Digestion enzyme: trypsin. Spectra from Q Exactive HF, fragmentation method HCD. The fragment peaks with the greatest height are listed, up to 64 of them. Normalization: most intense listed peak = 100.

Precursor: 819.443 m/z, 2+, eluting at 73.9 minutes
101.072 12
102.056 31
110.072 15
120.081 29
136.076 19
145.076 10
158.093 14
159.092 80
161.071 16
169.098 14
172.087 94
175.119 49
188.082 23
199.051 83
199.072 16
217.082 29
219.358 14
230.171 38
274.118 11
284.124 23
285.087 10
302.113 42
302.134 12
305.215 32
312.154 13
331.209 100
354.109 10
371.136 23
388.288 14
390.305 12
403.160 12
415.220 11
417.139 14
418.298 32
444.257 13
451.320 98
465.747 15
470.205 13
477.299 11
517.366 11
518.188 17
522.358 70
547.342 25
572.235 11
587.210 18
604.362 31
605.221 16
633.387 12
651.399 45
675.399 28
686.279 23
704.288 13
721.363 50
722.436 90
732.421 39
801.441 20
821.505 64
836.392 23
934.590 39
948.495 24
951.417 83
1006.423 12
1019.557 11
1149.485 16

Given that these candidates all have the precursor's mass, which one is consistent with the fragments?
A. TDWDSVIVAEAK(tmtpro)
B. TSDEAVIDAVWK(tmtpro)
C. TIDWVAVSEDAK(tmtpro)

A
Looking at matched b and y ions, we get 11 for A, 1 for B and 2 for C.

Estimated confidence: secure
Ions assigned: Imm-E = 102.056, Imm-W = 159.092, b2-H2O = 199.072, b2 = 217.082, int(DSV-H2O) = 284.124, int(DSV) = 302.134, whole tag = 305.215, b3 = 403.160, int(DSVI) = 415.220, int(DWD) = 417.139, y1 = 451.320, b4 = 518.188, y2 = 522.358, b5-H2O = 587.210, b5 = 605.221, y3-H2O = 633.387, y3 = 651.399, b6-H2O = 686.279, b6 = 704.288, y4 = 722.436, y5 = 821.505, y6 = 934.590